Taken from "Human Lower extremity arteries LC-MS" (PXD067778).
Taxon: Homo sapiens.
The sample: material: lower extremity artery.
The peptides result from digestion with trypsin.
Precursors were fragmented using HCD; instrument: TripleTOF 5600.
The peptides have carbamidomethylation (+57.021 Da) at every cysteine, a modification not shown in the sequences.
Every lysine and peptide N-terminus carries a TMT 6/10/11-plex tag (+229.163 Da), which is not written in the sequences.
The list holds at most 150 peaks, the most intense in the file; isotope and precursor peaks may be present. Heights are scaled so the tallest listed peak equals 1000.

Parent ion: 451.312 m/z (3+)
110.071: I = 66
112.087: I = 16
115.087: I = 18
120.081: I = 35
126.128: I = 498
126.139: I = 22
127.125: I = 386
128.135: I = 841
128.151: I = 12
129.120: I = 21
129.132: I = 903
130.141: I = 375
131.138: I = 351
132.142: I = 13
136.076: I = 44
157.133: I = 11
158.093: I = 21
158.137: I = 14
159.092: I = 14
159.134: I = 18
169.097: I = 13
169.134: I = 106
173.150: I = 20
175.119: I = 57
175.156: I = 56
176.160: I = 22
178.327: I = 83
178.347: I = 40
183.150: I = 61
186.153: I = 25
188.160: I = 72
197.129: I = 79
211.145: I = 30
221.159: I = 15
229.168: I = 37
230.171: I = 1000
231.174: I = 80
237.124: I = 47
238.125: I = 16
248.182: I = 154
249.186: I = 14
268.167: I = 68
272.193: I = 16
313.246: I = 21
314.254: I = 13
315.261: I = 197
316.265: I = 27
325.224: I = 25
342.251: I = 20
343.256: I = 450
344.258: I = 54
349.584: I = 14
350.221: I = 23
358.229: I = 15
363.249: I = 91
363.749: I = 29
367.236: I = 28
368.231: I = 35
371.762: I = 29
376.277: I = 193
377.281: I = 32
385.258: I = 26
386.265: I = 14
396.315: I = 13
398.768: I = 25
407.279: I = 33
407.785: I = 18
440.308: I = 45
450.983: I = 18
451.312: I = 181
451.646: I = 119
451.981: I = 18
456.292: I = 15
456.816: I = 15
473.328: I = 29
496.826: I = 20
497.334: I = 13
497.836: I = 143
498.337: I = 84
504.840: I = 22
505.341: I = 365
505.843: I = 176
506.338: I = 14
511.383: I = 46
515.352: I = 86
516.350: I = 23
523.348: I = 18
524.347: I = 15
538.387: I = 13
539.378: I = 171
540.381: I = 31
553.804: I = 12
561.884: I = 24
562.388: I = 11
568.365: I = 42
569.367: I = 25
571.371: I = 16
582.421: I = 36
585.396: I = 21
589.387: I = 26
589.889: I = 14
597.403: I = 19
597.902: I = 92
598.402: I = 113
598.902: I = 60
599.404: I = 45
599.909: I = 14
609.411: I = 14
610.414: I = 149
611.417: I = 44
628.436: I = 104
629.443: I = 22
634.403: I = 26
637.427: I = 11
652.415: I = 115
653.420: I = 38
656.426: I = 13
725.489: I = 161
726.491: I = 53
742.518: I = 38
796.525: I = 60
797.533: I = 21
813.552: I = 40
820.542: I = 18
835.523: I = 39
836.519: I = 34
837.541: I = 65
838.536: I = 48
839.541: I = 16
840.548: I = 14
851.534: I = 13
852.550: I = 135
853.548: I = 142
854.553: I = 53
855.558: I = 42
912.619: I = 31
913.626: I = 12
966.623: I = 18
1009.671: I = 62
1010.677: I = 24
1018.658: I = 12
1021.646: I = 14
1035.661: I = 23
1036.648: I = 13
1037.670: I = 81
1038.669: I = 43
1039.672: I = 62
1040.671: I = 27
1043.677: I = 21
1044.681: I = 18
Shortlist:
* LPVAPLRK (confidence 0.99)
PTMs: only the fixed ones
Chemical formula: C58[13C]8H116N14[15N]2O13
Bond coverage: 6 of 7
Labelled peaks:
mz,ion
376.277,y1
742.518,y4
371.762,y4^2
813.552,y5
407.279,y5^2
912.619,y6
456.816,y6^2
1009.671,y7
505.341,y7^2
343.256,b1
440.308,b2
539.378,b3
610.414,b4
820.542,b6
515.352,y2-NH3
628.436,y3-NH3
725.489,y4-NH3
363.249,y4-NH3^2
796.525,y5-NH3
398.768,y5-NH3^2
496.826,y7-NH3^2
315.261,a1
511.383,a3
582.421,a4
451.312,precursor^3
268.167,internal-PVA
634.403,internal-PVAPLR
112.087,R-NH3 immonium
230.171,intact tag
126.128,tag reporter
127.125,tag reporter
128.135,tag reporter
129.132,tag reporter
130.141,tag reporter
131.138,tag reporter
132.142,tag reporter iso1
231.174,intact tag iso1
316.265,a1 iso1
344.258,b1 iso1
363.749,y4-NH3^2 iso1
377.281,y1 iso1
451.646,precursor^3 iso1
451.981,precursor^3 iso2
505.843,y7^2 iso1
540.381,b3 iso1
611.417,b4 iso1
629.443,y3-NH3 iso1
726.491,y4-NH3 iso1
797.533,y5-NH3 iso1
913.626,y6 iso1
1010.677,y7 iso1